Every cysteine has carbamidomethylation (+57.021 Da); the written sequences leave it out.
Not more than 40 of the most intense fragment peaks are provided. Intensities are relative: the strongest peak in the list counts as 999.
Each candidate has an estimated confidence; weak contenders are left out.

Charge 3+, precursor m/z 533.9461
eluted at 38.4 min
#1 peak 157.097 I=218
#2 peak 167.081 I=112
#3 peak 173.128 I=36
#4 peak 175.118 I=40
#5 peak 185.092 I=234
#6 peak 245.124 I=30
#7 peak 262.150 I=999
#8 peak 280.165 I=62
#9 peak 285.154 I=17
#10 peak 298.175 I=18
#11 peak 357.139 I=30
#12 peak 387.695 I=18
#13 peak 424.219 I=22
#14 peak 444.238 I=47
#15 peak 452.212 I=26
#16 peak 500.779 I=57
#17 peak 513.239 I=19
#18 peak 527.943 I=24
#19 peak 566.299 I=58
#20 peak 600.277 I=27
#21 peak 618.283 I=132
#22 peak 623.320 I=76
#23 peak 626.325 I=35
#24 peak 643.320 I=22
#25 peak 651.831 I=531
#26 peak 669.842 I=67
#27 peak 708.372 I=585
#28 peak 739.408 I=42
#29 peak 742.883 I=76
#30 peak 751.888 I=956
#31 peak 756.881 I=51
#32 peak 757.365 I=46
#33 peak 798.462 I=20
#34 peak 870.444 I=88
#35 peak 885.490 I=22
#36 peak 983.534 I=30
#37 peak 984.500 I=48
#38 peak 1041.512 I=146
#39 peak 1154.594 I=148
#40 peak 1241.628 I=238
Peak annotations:
- 175.118: y1
- 262.150: y2
- 618.283: y6
- 387.695: y7^2+
- 444.238: y8^2+
- 500.779: y9^2+
- 566.299: y10^2+
- 623.320: y11^2+
- 651.831: y12^2+
- 708.372: y13^2+
- 751.888: y14^2+
- 185.092: b2
- 298.175: b3
- 600.277: b6
- 669.842: b13^2+
- 245.124: y2-17
- 870.444: y8-17
- 643.320: y12-17^2+
- 742.883: y14-18^2+
- 167.081: b2-18
- 280.165: b3-18
- 452.212: b5-17
- 157.097: a2
- 527.943: p-18^3+
- 285.154: internal LGN
- 357.139: internal PGSD
Call: PSLGNMILRPGSDSR (prob. 99%)
Modifications: none | Calculated mass: 1598.8199 Da | Precursor mass error: -2.1 ppm | Bond coverage: 11 of 14 | Protein: Signal-transducing adaptor protein 1 (STAP1, Q9ULZ2) | Organism: Homo sapiens | Stretches of unproven order: P10-D13

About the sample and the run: Organism(s): Homo sapiens. The fragmentation method was HCD.